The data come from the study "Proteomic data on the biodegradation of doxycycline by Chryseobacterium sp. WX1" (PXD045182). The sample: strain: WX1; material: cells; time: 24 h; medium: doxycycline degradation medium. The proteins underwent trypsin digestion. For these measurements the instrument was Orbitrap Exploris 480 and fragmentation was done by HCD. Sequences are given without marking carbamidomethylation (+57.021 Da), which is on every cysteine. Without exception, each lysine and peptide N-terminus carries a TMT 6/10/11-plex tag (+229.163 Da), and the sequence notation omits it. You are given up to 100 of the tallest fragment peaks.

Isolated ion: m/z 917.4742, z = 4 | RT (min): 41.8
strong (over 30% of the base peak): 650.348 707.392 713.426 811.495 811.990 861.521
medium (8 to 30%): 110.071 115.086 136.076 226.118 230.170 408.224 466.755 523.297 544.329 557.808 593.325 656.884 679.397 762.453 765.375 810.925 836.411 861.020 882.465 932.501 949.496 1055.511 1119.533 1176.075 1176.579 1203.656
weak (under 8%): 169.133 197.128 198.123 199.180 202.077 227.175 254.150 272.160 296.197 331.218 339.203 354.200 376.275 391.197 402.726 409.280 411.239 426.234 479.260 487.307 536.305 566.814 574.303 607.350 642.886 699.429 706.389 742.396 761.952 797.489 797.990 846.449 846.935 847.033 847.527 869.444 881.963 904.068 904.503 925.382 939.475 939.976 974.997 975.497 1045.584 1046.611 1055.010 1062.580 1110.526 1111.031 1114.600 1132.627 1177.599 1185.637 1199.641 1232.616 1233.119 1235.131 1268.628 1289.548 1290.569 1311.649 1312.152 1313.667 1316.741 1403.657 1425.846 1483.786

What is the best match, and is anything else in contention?
TGVGYPQLSAIIECADAAHGLGGHIIADGGCK - confident

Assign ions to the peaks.
110.07 immonium H, 136.08 immonium Y, 198.12 int PQ-CO, 199.18 int II-CO, 226.12 int PQ, 227.18 int II, 230.17 whole tag, 254.15 int LSA-H2O, 272.16 int LSA, 331.22 b1, 339.20 int PQL, 376.28 y1, 426.23 int PQLS, 487.31 b3, 536.31 y2, 544.33 b4, 593.33 y3, 650.35 y4, 679.40 a5, 707.39 b5, 742.40 y13 2+, 765.38 y5, 810.93 y14 2+, 836.41 y6, 846.45 y15 2+, 881.96 y16 2+, 882.47 y16 2+ M+1, 904.50 a7, 932.50 b7, 939.48 y17 2+, 939.98 y17 2+ M+1, 949.50 y7, 975.00 y18 2+, 975.50 y18 2+ M+1, 1045.58 b8, 1055.01 y19 2+, 1055.51 y19 2+ M+1, 1062.58 y8, 1110.53 y20-H2O 2+, 1111.03 y20-H2O 2+ M+1, 1114.60 b9-H2O, 1119.53 y20 2+, 1132.63 b9, 1176.08 y21 2+, 1176.58 y21 2+ M+1, 1177.60 b21 2+, 1185.64 b10-H2O, 1199.64 y9, 1203.66 b10, 1232.62 y22 2+, 1233.12 y22 2+ M+1, 1311.65 y24 2+, 1312.15 y24 2+ M+1, 1316.74 b11, 1483.79 y13

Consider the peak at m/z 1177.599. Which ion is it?
The peak at m/z 1177.599 is b21 2+: the first 21 residues (TGVGYPQLSAIIECADAAHGL), charge 2+.

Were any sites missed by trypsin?
No missed sites.

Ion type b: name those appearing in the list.
b1, b3, b4, b5, b7, b8, b9, b10, b11 and b21.

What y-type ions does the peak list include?
y1, y2, y3, y4, y5, y6, y7, y8, y9, y13, y14, y15, y16, y17, y18, y19, y20, y21, y22 and y24.